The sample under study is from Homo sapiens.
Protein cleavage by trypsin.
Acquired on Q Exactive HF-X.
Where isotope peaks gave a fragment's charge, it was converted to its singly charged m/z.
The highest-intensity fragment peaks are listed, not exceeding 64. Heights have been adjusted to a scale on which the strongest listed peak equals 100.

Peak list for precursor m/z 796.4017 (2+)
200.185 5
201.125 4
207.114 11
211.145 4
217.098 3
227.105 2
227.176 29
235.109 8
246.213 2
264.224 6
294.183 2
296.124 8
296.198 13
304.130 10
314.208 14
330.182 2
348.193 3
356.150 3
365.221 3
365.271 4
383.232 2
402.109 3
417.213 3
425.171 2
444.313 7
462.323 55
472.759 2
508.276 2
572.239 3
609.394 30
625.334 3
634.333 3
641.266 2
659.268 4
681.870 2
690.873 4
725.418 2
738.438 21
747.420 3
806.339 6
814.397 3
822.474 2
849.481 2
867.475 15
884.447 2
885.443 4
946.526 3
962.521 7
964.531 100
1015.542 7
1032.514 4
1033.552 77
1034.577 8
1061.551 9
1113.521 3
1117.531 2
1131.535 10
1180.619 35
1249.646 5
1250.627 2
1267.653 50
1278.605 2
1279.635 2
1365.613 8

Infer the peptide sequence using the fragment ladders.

Precursor m/z = 796.4017, charge = 2+, neutral mass = 1590.789 Da.

From a start of water plus a proton (19.018), the y ions read from the C-terminal end:
y ion 264.224: +245.206 = a gap of unknown composition
y ion 365.271: +101.047 = T
y ion 462.323: +97.052 = P
y ion 609.394: +147.071 = F
y ion 738.438: +129.044 = E
y ion 867.475: +129.037 = E
y ion 964.531: +97.056 = P
y ion 1131.535: +167.004 = S(+79.97)
y ion 1278.605: +147.070 = F
Remainder from the last y ion to MH+: 313.19 = a gap of unknown composition

The b ladder begins at 1.007 (a proton) and is read from the N-terminus:
b2 227.176: +226.169 = a gap consistent with L/I + L/I
b3 314.208: +87.032 = S

These steps get as far as <226.169>SFS[Phospho]PEEFPT<245.206>, leaving the gaps open.

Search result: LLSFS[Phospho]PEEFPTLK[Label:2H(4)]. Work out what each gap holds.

Gap 226.169 -> LL (226.168)
Gap 245.206 -> LK[Label:2H(4)] (245.204)
The whole peptide comes to 1590.788 Da, against 1590.789 measured.

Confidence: 0.99
Explained peaks: y8 (964.531), y9-H3PO4 (1033.552), y4 (462.323), y11-H3PO4 (1267.653), y10-H3PO4 (1180.619), y5 (609.394), b2 (227.176), y6 (738.438), y7 (867.475), b3 (314.208), b3-H2O (296.198), int SF-CO (207.114), y9 (1131.535), int SF (235.109), y4-H2O (444.313), y2 (264.224), int LS (201.125), b9-H3PO4 (1032.514), b8-H3PO4 (885.443), y3 (365.271), y12-H3PO4^2 (690.873), int SFS[Phospho] (402.109), y8-H2O (946.526), int SF-H2O (217.098), y11-H3PO4^2 (634.333), int LSF (348.193), y9-H2O (1113.521), p-H3PO4^2 (747.420), int LSF-H2O (330.182), y2-H2O (246.213), y10 (1278.605), int PE (227.105)